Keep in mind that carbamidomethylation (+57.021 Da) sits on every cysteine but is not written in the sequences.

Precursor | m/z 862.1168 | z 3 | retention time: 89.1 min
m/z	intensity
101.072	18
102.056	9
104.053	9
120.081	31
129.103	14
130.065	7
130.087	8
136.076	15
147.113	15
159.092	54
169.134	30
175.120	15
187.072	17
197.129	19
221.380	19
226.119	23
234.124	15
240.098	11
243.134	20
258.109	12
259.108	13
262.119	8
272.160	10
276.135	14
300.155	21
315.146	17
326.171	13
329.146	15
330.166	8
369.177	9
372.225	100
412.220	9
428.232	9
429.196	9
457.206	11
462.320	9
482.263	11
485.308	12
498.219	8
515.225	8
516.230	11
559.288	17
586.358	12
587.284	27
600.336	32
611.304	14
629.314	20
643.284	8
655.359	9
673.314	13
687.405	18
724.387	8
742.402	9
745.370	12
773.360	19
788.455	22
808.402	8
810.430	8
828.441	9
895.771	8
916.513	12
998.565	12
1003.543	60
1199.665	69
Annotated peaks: 101.072 (immonium Q); 102.056 (immonium E); 129.103 (y1-18); 130.087 (y1-17); 147.113 (y1); 159.092 (immonium W); 169.134 (int. PV-28); 187.072 (b2); 197.129 (int. PV); 226.119 (int. QP); 240.098 (int. EQ-18); 243.134 (int. EL); 258.109 (int. EQ); 272.160 (a3); 300.155 (b3); 315.146 (int. WQ); 329.146 (int. QAE); 330.166 (int. LES); 372.225 (y3); 412.220 (int. QPVS); 428.232 (int. LWQ); 429.196 (b4); 457.206 (int. QAEQ); 485.308 (y4); 498.219 (b5-18); 515.225 (int. WQAE); 516.230 (b5); 586.358 (y5); 600.336 (y11(2+)); 611.304 (b6-18); 629.314 (b6); 655.359 (y12-18(2+)); 687.405 (y6); 724.387 (b7-18); 742.402 (b7); 788.455 (y7); 828.441 (y15(2+)); 916.513 (y8); 1003.543 (y9); 1199.665 (y11)
Putative IDs:
1. GELESILWQAEQPVSQTTTLPQK via the M+1 peak, probability 90%
Molecular formula: C114H183N29O39
Theoretical neutral mass: 2582.3228 Da
Share of listed intensity explained: 71%
Protein match: Prostacyclin synthase (PTGIS, Q16647)
Position in protein: 311-333
Taxon: Homo sapiens
Measured neutral mass: 2583.329 Da (M+1 peak)
Order not fixed by the main ion series: G1-E2, Q9-Q12, P13-V14, P21-Q22

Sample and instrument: Organism of origin: Homo sapiens. Recorded for this sample: material: kidney tissue; method: LC-MS/MS, Q Exactive HF. The digesting enzyme was trypsin. Acquired with HCD fragmentation.